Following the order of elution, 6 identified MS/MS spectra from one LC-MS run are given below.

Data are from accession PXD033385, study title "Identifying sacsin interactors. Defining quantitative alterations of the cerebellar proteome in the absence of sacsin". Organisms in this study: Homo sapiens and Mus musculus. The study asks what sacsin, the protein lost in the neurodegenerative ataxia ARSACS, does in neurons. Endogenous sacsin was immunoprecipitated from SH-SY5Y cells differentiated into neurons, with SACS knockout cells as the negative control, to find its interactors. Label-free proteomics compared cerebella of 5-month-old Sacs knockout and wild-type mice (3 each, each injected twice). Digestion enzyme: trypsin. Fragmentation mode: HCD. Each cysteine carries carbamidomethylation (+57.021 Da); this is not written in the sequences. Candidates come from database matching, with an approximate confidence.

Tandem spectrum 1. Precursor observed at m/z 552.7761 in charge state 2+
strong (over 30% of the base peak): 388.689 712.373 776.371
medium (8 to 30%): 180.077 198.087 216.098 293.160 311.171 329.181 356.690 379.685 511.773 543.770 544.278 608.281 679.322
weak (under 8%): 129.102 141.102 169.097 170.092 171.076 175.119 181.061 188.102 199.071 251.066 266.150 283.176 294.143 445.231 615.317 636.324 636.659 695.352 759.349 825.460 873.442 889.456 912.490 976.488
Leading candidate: QSIPATM[Oxidation]NAR
Reliability: confident
Organism: Mus musculus; Neutral mass: 1103.538 Da; Stretches of unproven order: T6-A9
Peak identities: 141.10 = internal PA-CO; 169.10 = internal PA; 175.12 = y1; 188.10 = a2; 198.09 = b2-H2O; 199.07 = b2-NH3; 216.10 = b2; 311.17 = b3-H2O; 329.18 = b3; 356.69 = y7-CH4SO++; 379.69 = y7-H2O++; 388.69 = y7++; 445.23 = y8++; 543.77 = parent-H2O++; 608.28 = y5; 615.32 = y6-CH4SO; 679.32 = y6; 712.37 = y7-CH4SO; 759.35 = y7-NH3; 776.37 = y7; 825.46 = y8-CH4SO; 889.46 = y8; 912.49 = y9-CH4SO; 976.49 = y9

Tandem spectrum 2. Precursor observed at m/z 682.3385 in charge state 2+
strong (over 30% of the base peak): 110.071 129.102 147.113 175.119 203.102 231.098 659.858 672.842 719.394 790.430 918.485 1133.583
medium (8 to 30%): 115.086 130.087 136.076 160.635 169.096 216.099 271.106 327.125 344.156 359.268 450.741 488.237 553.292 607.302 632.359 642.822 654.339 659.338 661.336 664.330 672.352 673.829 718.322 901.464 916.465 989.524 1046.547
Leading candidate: TESGAQASGSELVK
Reliability: confident
Organism: Mus musculus; Neutral mass: 1362.662 Da; Stretches of unproven order: T1-E2, G9-E11, L12-V13
Peak identities: 129.10 = y1-H2O; 130.09 = y1-NH3; 147.11 = y1; 203.10 = a2; 216.10 = internal SGA; 231.10 = b2; 344.16 = internal SGAQ; 359.27 = y3; 450.74 = y9-H2O++; 632.36 = y6; 673.83 = parent-NH3++; 719.39 = y7; 790.43 = y8; 901.46 = y9-NH3; 918.49 = y9; 989.52 = y10; 1046.55 = y11; 1133.58 = y12

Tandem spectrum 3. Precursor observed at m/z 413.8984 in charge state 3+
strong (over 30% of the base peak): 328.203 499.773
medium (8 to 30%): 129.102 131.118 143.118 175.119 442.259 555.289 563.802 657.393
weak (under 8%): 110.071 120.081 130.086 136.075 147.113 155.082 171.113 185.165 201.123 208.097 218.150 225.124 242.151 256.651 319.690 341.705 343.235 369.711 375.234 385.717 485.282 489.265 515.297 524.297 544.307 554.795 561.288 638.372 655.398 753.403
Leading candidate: LQDIDPQRVR
Reliability: confident
Neutral mass: 1238.673 Da; Stretches of unproven order: P6-V9
Peak identities: 175.12 = y1; 225.12 = b2-NH3; 242.15 = b2; 319.69 = y5-NH3++; 328.20 = y5++; 385.72 = y6++; 442.26 = y7++; 499.77 = y8++; 554.80 = y9-H2O++; 555.29 = y9-NH3++; 563.80 = y9++; 638.37 = y5-NH3; 655.40 = y5; 753.40 = y6-NH3

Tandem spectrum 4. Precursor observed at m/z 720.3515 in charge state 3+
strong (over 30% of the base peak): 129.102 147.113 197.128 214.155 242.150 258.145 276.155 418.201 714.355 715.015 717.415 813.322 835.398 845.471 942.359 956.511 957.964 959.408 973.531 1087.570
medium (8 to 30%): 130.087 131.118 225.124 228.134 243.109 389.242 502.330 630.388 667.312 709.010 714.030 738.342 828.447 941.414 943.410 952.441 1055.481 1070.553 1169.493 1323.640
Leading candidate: QLDDKDDEINQQSQLIEK
Reliability: confident
Neutral mass: 2158.033 Da; Stretches of unproven order: Q1-L2, D3-E8
Peak identities: 129.10 = y1-H2O; 130.09 = y1-NH3; 147.11 = y1; 214.16 = a2; 225.12 = b2-NH3; 228.13 = internal IN; 242.15 = b2; 243.11 = internal NQ; 258.15 = y2-H2O; 276.16 = y2; 389.24 = y3; 502.33 = y4; 630.39 = y5; 714.36 = parent-H2O+++; 717.42 = y6; 813.32 = b7-NH3; 828.45 = y7-NH3; 845.47 = y7; 942.36 = b8-NH3; 956.51 = y8-NH3; 959.41 = b8; 973.53 = y8; 1070.55 = y9-NH3; 1087.57 = y9; 1169.49 = b10-NH3

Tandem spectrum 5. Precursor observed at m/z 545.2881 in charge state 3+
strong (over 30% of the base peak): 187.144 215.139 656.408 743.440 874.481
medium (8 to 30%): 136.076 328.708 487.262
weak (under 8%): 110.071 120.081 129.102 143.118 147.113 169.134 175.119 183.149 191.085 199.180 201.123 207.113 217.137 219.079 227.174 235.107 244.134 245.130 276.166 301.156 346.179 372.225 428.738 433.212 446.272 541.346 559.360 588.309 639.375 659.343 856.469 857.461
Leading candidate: AYLTVLADQATPTNR
Reliability: fairly confident
Neutral mass: 1632.842 Da; Stretches of unproven order: A1-Y2, L3-Q9, P12-N14
Peak identities: 136.08 = Imm-Y; 175.12 = y1; 207.11 = a2; 235.11 = b2; 244.13 = y4++; 487.26 = y4; 588.31 = y5; 659.34 = y6
Apparently also in the isolation window: TLMSPLGITR (2+, m/z 544.81): 215.14 = b2; 276.17 = y2; 346.18 = b3; 433.21 = b4; 446.27 = y4; 656.41 = y6; 743.44 = y7; 874.48 = y8

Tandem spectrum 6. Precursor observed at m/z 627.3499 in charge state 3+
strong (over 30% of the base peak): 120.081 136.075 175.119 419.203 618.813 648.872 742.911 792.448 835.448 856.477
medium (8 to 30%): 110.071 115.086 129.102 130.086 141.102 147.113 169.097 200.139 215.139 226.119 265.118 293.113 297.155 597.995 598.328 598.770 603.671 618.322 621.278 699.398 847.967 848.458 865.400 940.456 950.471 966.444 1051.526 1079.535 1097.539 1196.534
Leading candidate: APQVSTPTLVEAARNLGR
Reliability: fairly confident
Organism: Mus musculus; Neutral mass: 1879.028 Da; Stretches of unproven order: P7-G17
Peak identities: 141.10 = a2; 169.10 = b2; 175.12 = y1; 297.16 = b3; 603.67 = y17+++; 648.87 = y12++; 699.40 = y13++; 742.91 = y14++; 792.45 = y15++; 847.97 = y16-NH3++; 856.48 = y16++